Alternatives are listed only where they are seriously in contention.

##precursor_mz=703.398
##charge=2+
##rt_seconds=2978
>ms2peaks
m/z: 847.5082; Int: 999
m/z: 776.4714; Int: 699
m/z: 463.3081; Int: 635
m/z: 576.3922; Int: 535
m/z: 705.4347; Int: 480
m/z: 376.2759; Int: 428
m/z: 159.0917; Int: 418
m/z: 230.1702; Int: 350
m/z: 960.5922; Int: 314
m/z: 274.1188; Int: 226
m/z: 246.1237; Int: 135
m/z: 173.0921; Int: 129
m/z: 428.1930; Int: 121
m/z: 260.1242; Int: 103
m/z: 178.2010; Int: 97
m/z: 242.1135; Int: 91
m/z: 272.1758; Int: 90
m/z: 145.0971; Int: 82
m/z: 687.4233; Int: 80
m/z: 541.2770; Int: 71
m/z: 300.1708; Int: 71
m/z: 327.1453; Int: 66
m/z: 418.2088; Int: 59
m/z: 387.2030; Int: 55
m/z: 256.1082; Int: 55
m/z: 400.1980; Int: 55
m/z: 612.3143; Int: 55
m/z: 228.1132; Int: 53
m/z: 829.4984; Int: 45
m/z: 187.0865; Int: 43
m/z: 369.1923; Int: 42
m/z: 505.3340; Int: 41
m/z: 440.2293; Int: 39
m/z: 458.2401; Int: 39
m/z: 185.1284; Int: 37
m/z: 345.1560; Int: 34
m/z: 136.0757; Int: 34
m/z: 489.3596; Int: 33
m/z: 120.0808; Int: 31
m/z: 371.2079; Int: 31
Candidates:
  TASWLAAELSK[+229.1629] - 99%
PTMs: a TMT 6/10/11-plex tag on K11; Chemical formula: C61[13C]4H105N14[15N]O19; Matched intensity: 93%; Precursor neutral mass: 1404.781 Da; Residues whose order the peaks leave open: T1-A2
Fragment ions: {"a2": 145.0971, "immonium W": 159.0917, "b2": 173.0921, "int. LA": 185.1284, "whole tag": 230.1702, "b3-H2O": 242.1135, "int. SW-CO": 246.1237, "int. SW-H2O": 256.1082, "b3": 260.1242, "int. WL-CO": 272.1758, "int. SW": 274.1188, "int. WL": 300.1708, "int. ASW-H2O": 327.1453, "int. ASW": 345.1560, "int. SWL-H2O": 369.1923, "int. WLA": 371.2079, "y1": 376.2759, "int. SWL": 387.2030, "b4-H2O": 428.1930, "int. ASWL": 458.2401, "y2": 463.3081, "b5-H2O": 541.2770, "y3": 576.3922, "b6-H2O": 612.3143, "y4-H2O": 687.4233, "y4": 705.4347, "y5": 776.4714, "y6-H2O": 829.4984, "y6": 847.5082, "y7": 960.5922}

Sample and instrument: The sample was sourced from Mus musculus. Enzyme used for proteolysis: trypsin. Spectra from Orbitrap Fusion Lumos, fragmentation method HCD.